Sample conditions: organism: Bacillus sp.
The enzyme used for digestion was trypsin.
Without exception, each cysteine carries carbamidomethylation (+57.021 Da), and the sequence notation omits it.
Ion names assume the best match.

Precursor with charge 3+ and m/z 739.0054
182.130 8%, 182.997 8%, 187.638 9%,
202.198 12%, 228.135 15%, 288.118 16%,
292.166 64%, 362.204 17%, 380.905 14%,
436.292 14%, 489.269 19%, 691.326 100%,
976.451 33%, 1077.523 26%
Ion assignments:
489.269  y4+
691.326  y6+ +SD
976.451  y9+ +GEV
1077.523  y10+ +T
292.166  b2+ +YK
228.135  internal QV
288.118  internal TGE
Leading candidate: YKPNM(+15.99)TCQVTGEVSDDNLK - 90%
Molecular formula: C91H147N25O35S2; Calculated monoisotopic mass: 2213.9933 Da; Precursor mass error: +0.5 ppm; Intensity explained: 77%; Bond coverage: 5 of 18; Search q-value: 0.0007; Precursor neutral mass: 2213.994 Da